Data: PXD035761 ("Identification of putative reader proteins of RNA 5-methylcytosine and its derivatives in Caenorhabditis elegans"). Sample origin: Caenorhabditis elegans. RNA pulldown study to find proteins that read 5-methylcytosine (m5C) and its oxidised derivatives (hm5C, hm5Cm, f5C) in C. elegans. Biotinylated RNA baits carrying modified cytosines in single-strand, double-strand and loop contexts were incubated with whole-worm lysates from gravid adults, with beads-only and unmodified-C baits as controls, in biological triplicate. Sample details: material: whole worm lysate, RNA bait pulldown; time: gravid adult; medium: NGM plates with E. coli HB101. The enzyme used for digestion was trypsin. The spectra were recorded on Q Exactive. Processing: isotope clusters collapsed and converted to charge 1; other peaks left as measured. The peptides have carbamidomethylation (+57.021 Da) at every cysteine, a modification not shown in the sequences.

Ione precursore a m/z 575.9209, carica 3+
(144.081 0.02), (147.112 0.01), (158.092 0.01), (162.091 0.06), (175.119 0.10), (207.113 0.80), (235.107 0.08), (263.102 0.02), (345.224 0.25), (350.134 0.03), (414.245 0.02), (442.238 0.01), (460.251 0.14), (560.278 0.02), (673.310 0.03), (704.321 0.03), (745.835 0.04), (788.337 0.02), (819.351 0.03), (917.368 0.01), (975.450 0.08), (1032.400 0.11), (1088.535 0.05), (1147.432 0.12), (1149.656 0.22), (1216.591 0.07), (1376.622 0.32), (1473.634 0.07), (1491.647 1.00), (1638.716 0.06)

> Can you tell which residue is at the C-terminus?
That is arginine (R).

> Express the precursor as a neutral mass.
1724.741 Da, from (m/z − 1.00728) × 3.

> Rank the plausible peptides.
- SFDCQLRDEDN(+0.98)AVR, probability 99%

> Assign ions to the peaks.
158.092 y1-NH3
175.119 y1
207.113 a2
235.107 b2
263.102 internal FD
345.224 y3
350.134 b3
442.238 y4-H2O
460.251 y4
704.321 y6
819.351 y7
975.450 y8
1088.535 y9
1216.591 y10
1376.622 y11
1473.634 y12-H2O
1491.647 y12
1638.716 y13

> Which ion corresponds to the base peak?
That's y12 at m/z 1491.647, in other words the last 12 residues (DCQLRDEDNAVR), charge 1+.

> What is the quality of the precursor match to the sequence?
m/z calculated: 575.9214. Resulting error: -0.9 ppm.